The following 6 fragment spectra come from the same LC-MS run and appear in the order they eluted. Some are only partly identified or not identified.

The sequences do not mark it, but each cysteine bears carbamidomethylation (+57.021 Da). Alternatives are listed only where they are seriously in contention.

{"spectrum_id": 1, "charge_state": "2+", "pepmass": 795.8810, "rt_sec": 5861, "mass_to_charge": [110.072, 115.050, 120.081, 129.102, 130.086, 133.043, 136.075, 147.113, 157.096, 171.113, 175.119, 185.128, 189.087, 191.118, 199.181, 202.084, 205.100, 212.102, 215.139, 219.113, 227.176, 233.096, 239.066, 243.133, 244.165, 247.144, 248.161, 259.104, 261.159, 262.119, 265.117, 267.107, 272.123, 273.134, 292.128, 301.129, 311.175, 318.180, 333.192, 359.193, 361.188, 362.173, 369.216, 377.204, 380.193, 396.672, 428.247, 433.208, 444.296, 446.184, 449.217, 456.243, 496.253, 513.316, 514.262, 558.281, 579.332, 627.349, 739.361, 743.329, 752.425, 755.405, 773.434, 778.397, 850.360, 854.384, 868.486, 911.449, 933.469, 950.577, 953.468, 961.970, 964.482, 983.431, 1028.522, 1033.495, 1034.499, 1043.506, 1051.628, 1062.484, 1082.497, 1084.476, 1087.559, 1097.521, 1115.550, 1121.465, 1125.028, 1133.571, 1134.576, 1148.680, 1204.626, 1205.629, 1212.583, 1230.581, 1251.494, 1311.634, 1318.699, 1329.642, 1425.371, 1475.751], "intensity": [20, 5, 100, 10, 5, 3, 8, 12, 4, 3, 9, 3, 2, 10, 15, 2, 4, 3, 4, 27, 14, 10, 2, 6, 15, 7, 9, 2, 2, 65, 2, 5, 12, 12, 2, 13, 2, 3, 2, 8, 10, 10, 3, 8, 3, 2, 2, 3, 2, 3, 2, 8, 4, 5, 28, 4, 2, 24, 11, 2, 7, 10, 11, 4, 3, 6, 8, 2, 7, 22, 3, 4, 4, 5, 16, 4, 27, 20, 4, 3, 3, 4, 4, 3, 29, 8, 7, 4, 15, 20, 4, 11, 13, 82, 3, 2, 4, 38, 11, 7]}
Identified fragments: 110.072 = H immonium, 115.050 = b1, 120.081 = F immonium, 129.102 = y1-H2O, 130.086 = y1-NH3, 133.043 = C(cam) immonium, 147.113 = y1, 247.144 = int. FV, 248.161 = y2, 262.119 = b2, 267.107 = int. HE, 333.192 = a3, 359.193 = y3-H2O, 361.188 = b3, 362.173 = int. FVD, 377.204 = y3, 380.193 = int. LHE, 496.253 = y4-H2O, 514.262 = y4, 558.281 = y9++, 627.349 = y5, 755.405 = y6, 868.486 = y7, 1028.522 = y8, 1115.550 = y9, 1230.581 = y10, 1311.634 = y11-H2O, 1329.642 = y11
Match: [+43.0058]-AFVDSCLQLHETK (confidence 75%)
Observed mass: 1589.747 Da

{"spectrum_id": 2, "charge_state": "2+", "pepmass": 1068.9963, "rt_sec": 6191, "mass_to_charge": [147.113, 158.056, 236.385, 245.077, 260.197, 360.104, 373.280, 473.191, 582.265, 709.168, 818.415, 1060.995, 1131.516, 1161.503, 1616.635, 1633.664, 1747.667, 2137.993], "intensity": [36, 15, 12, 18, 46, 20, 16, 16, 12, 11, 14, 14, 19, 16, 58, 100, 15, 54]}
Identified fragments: 147.113 = y1, 158.056 = b1, 245.077 = int. ED, 260.197 = y2, 360.104 = int. DED, 373.280 = y3, 473.191 = int. LDED, 1161.503 = b9, 1616.635 = b13-NH3, 1633.664 = b13, 1747.667 = b14-NH3
Match: [+43.0058]-NEDTPNRQYLDEDMLLK (confidence 35%)
Observed mass: 2135.978 Da

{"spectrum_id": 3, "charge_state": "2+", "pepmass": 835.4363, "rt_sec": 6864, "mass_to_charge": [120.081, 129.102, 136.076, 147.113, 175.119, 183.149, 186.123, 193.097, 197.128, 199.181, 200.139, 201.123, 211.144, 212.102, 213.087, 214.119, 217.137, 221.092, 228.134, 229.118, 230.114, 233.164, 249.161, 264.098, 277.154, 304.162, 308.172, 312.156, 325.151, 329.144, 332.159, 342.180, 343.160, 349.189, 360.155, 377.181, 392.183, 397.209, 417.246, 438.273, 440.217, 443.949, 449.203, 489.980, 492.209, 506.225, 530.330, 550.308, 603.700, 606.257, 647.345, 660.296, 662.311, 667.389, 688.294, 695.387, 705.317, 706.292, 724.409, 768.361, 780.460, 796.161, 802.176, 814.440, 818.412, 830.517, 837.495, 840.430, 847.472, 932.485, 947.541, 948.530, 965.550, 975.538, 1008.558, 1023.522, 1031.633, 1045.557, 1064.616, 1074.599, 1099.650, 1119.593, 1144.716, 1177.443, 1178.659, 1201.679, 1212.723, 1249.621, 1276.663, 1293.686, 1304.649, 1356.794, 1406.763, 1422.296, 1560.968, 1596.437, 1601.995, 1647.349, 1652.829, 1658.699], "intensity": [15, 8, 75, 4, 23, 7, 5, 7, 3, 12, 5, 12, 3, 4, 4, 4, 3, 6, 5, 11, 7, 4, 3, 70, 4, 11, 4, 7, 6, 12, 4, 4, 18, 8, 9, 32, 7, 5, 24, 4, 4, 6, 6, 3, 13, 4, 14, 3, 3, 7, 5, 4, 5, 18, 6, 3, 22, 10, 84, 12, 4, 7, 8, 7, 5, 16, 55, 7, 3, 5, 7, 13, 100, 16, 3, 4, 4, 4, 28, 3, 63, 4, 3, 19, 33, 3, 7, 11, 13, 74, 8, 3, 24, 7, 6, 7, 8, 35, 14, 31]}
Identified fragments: 136.076 = Y immonium, 175.119 = y1, 186.123 = int. NV-CO, 200.139 = int. VQ-CO, 201.123 = int. LD-CO, 214.119 = int. NV, 228.134 = int. VQ, 229.118 = int. LD, 249.161 = int. YL-CO, 264.098 = b2, 277.154 = int. YL, 304.162 = y2, 308.172 = int. LGH, 329.144 = int. DNV, 342.180 = int. NVQ, 343.160 = int. LDN, 349.189 = a3, 377.181 = b3, 392.183 = int. YLD, 417.246 = y3, 492.209 = b4, 506.225 = int. YLDN, 530.330 = y4, 606.257 = b5, 647.345 = y11++, 667.389 = y5, 688.294 = b6-NH3, 695.387 = y12-NH3++, 705.317 = b6, 724.409 = y6, 837.495 = y7, 947.541 = y8-H2O, 948.530 = y8-NH3, 965.550 = y8, 1064.616 = y9, 1178.659 = y10, 1276.663 = y11-NH3, 1293.686 = y11, 1406.763 = y12
Match: [+43.0058]-GYLDNVQLGHILER (confidence 85%)
Modifications: carbamylation on the N-terminus
Calculated mass: 1668.8584 Da
Observed mass: 1668.858 Da

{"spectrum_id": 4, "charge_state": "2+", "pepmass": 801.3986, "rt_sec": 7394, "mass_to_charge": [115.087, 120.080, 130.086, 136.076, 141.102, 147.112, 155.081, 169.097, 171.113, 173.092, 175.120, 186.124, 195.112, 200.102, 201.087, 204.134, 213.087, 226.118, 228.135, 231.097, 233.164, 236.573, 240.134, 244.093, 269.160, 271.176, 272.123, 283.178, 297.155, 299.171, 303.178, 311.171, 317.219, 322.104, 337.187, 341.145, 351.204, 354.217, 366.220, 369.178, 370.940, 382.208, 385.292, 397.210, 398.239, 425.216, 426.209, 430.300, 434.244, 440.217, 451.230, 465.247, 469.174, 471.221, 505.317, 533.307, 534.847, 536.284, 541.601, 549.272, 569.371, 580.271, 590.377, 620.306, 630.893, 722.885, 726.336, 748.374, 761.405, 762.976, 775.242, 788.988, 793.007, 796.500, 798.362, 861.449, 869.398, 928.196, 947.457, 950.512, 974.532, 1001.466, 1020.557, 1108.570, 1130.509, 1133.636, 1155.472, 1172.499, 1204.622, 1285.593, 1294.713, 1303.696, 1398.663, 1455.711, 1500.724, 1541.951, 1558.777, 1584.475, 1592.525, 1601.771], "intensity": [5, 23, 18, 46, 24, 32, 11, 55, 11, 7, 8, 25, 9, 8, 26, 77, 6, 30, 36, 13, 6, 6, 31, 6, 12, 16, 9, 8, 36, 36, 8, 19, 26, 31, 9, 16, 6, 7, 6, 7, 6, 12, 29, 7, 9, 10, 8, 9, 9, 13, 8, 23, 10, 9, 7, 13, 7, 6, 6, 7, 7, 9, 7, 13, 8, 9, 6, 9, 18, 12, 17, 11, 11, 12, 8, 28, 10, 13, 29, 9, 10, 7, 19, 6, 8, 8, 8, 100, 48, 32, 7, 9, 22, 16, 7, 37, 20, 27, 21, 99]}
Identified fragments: 120.080 = F immonium, 130.086 = y1-NH3, 136.076 = Y immonium, 147.112 = y1, 186.124 = y2-H2O, 204.134 = y2, 317.219 = y3, 322.104 = b2, 430.300 = y4, 469.174 = b3, 1020.557 = y9, 1133.636 = y10, 1155.472 = b9-NH3, 1172.499 = b9, 1285.593 = b10, 1398.663 = b11, 1455.711 = b12
Match: [+43.0058]-DYFLFRDGDILGK (confidence 55%)
Observed mass: 1600.783 Da

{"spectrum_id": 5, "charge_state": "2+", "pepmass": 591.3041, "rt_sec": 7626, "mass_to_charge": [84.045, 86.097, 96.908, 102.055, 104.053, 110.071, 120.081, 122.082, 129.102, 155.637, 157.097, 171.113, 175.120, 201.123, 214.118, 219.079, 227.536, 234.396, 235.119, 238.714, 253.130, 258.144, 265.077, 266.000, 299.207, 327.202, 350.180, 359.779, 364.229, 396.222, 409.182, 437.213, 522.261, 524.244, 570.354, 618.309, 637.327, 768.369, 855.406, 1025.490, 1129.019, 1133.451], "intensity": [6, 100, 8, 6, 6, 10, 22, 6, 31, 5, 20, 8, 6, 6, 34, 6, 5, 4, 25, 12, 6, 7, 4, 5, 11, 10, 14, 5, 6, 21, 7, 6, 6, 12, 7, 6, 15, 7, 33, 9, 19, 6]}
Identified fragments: 86.097 = L/I immonium, 104.053 = M immonium, 110.071 = H immonium, 129.102 = a1, 157.097 = b1, 171.113 = int. GL, 201.123 = int. LS, 214.118 = b2, 219.079 = int. SM, 235.119 = y2-H2O, 253.130 = y2, 258.144 = int. GLS, 299.207 = a3, 327.202 = b3, 350.180 = y3, 396.222 = b4-H2O, 409.182 = int. SSPH, 437.213 = y4, 524.244 = y5, 637.327 = y6, 768.369 = y7, 855.406 = y8
Match: [+43.0058]-LGLSMLSSPHP (confidence 90%)
Modifications: carbamylation on the N-terminus
Calculated mass: 1180.5910 Da
Observed mass: 1180.594 Da

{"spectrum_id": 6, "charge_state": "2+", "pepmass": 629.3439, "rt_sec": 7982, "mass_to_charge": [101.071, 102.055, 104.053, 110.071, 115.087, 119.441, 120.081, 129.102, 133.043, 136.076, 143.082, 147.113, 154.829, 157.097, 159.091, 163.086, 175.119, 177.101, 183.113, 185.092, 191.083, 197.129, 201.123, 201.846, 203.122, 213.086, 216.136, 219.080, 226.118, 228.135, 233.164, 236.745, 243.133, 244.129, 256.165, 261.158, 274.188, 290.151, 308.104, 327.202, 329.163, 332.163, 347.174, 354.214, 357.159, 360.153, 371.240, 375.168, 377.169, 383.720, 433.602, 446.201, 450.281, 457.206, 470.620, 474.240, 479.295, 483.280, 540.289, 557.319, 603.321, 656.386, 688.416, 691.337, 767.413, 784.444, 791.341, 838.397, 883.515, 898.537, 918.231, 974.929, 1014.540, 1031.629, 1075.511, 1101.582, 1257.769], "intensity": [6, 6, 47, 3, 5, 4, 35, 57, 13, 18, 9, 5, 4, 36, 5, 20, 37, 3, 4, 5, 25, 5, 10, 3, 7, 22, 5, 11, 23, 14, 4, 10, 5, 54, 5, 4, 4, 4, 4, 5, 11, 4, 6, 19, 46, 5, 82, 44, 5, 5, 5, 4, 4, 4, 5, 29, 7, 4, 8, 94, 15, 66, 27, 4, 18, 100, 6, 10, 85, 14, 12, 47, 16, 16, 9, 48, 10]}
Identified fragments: 101.071 = Q immonium, 104.053 = M immonium, 129.102 = a1, 157.097 = b1, 159.091 = W immonium, 175.119 = y1, 191.083 = int. SM-CO, 197.129 = int. PV, 216.136 = a2, 219.080 = int. SM, 226.118 = b2-H2O, 228.135 = int. VQ, 244.129 = b2, 274.188 = y2, 327.202 = int. VQV, 347.174 = a3, 354.214 = y3-NH3, 357.159 = b3-H2O, 371.240 = y3, 375.168 = b3, 474.240 = b4, 540.289 = y4-NH3, 557.319 = y4, 656.386 = y5, 767.413 = y6-NH3, 784.444 = y6, 883.515 = y7, 1101.582 = y9
Match: [+43.0058]-LSMVQVWPVR (confidence 90%)
Modifications: carbamylation on the N-terminus
Calculated mass: 1256.6700 Da
Observed mass: 1256.673 Da

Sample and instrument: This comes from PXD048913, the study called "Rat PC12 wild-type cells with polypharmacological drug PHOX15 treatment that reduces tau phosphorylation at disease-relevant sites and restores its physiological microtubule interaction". Species of origin: Rattus norvegicus. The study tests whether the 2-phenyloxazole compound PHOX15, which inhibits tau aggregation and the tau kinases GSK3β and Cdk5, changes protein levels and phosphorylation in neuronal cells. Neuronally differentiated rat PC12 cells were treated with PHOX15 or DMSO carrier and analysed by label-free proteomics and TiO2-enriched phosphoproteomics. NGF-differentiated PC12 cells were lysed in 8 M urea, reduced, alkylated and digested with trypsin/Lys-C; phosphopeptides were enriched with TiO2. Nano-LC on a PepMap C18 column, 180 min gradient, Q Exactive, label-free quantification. Proteolysis: trypsin. The data come from Q Exactive.